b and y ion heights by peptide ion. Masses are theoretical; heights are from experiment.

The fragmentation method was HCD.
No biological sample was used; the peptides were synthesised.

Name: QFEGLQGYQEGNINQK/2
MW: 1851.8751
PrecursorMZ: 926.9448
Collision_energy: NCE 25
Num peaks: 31
147.113 6 y1
275.171 8 y2
276.134 14 b2
389.214 35 y3
405.177 14 b3
462.198 7 b4
502.298 10 y4
575.282 15 b5
616.341 6 y5
639.807 9 y11(2+)
673.363 33 y6
696.349 4 y12(2+)
703.341 13 b6
724.860 5 y13(2+)
760.362 3 b7
789.381 10 y14(2+)
802.405 25 y7
862.916 6 y15(2+)
923.426 5 b8
930.464 32 y8
1051.484 3 b9
1093.527 19 y9
1150.549 100 y10
1180.527 5 b10
1278.607 42 y11
1351.591 3 b12
1391.691 7 y12
1448.713 28 y13
1464.675 4 b13
1577.755 18 y14
1578.718 4 b14

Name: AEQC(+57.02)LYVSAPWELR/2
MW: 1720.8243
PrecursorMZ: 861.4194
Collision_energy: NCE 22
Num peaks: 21
175.119 6 y1
201.087 5 b2
288.203 7 y2
329.146 11 b3
417.246 3 y3
489.176 12 b4
602.260 28 b5
697.350 3 y11(2+)
700.378 67 y5
761.380 21 y12(2+)
765.324 31 b6
771.415 41 y6
858.447 100 y7
864.392 32 b7
951.424 15 b8
957.515 68 y8
1022.461 14 b9
1120.579 75 y9
1233.663 17 y10
1393.693 17 y11
1521.752 2 y12

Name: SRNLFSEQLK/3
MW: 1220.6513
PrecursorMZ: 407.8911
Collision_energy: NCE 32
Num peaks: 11
147.113 19 y1
244.140 16 b2
260.197 22 y2
358.183 100 b3
388.255 10 y3
471.267 99 b4
517.298 10 y4
604.330 72 y5
618.336 8 b5
705.368 1 b6
751.398 7 y6

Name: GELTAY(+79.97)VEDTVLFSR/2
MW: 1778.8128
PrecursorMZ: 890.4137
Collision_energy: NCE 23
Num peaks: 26
175.119 11 y1
187.071 13 b2
262.151 33 y2
300.155 22 b3
401.203 41 b4
409.219 54 y3
472.240 13 b5
522.303 50 y4
621.372 17 y5
690.316 13 y11(2+)
715.270 21 b6
722.420 19 y6
740.840 100 y12(2+)
797.382 44 y13(2+)
814.338 18 b7
837.446 24 y7
943.381 5 b8
966.489 58 y8
1058.408 4 b9
1065.557 70 y9
1159.455 5 b10
1258.524 5 b11
1308.587 79 y10
1371.608 11 b12
1379.624 68 y11
1480.672 22 y12

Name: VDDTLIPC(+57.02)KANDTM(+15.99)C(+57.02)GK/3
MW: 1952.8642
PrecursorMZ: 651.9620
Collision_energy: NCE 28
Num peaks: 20
215.103 9 b2
330.130 5 b3
364.165 1 y3
431.177 6 b4
520.729 2 y9(2+)
544.261 11 b5
600.744 5 y10(2+)
612.248 4 y5
649.270 100 y11(2+)
657.345 3 b6
705.812 31 y12(2+)
727.275 2 y6
762.354 6 y13(2+)
812.878 6 y14(2+)
841.318 3 y7
870.392 14 y15(2+)
912.355 4 y8
927.905 12 y16(2+)
1040.450 3 y9
1297.533 9 y11

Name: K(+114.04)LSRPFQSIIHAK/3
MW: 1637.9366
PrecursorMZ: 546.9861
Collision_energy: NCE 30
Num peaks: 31
147.113 10 y1
218.150 17 y2
300.185 3 b4(2+)
334.708 1 y6(2+)
348.711 1 b5(2+)
355.209 12 y3
356.229 7 b2
422.245 1 b6(2+)
468.293 8 y4
472.272 3 y8(2+)
486.275 6 b7(2+)
520.798 6 y9(2+)
529.791 8 b8(2+)
581.377 4 y5
586.333 7 b9(2+)
598.849 6 y10(2+)
599.362 6 b4
642.365 100 y11(2+)
642.875 82 b10(2+)
668.409 17 y6
698.907 43 y12(2+)
711.404 6 b11(2+)
746.923 3 b12(2+)
796.468 4 y7
843.484 3 b6
943.536 1 y8
971.542 1 b7
1040.589 3 y9
1058.574 1 b8
1171.658 2 b9
1284.742 3 b10

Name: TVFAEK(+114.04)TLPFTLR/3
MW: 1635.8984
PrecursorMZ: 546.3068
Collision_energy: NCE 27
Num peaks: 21
175.119 3 y1
201.123 27 b2
288.203 2 y2
317.190 35 y5(2+)
348.192 4 b3
373.732 1 y6(2+)
389.251 6 y3
419.229 2 b4
536.319 10 y4
545.324 5 y8(2+)
548.271 2 b5
609.846 7 y9(2+)
633.372 100 y5
645.364 7 y10(2+)
718.898 36 y11(2+)
746.456 9 y6
790.409 1 b6
847.504 12 y7
891.457 4 b7
1004.541 3 b8
1089.641 2 y8

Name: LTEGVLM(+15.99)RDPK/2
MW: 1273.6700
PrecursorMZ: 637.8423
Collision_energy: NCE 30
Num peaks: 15
147.113 7 y1
215.139 5 b2
244.166 100 y2
401.203 2 b4
466.255 2 y8(2+)
500.271 1 b5
515.294 1 y4
530.776 3 y9(2+)
581.300 5 y10(2+)
662.329 2 y5
775.413 5 y6
874.482 1 y7
931.503 6 y8
1031.519 71 b9
1060.546 6 y9

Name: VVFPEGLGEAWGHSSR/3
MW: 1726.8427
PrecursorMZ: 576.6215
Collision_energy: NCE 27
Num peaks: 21
199.144 29 b2
262.151 2 y2
346.213 5 b3
349.183 3 y3
365.175 1 y6(2+)
400.694 2 y7(2+)
486.242 3 y4
493.726 6 y9(2+)
543.263 8 y5
550.268 2 y10(2+)
578.778 12 y11(2+)
643.300 15 y12(2+)
691.826 100 y13(2+)
729.343 5 y6
765.360 68 y14(2+)
800.380 6 y7
814.894 2 y15(2+)
929.422 2 y8
986.444 9 y9
1156.549 5 y11
1285.592 2 y12

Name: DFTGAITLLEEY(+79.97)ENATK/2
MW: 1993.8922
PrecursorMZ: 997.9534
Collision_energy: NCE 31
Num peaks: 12
147.113 13 y1
263.103 17 b2
319.198 9 y3
433.241 13 y4
492.209 60 b5
562.283 12 y5
805.313 19 y6
934.355 38 y7
1063.398 39 y8
1176.482 100 y9
1289.566 44 y10
1390.614 94 y11

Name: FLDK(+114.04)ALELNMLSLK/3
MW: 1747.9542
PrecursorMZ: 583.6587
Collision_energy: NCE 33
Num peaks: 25
147.113 20 y1
260.197 16 y2
261.160 35 b2
345.184 3 b5(2+)
347.229 51 y3
376.187 11 b3
401.727 3 b6(2+)
409.744 2 y7(2+)
460.313 40 y4
466.248 2 b7(2+)
591.353 43 y5
618.325 5 b4
687.395 10 y11(2+)
689.362 38 b5
705.396 100 y6
744.908 6 y12(2+)
801.450 10 y13(2+)
802.446 22 b6
818.480 72 y7
931.488 33 b7
947.523 55 y8
1044.572 5 b8
1060.607 31 y9
1131.644 27 y10
1158.615 3 b9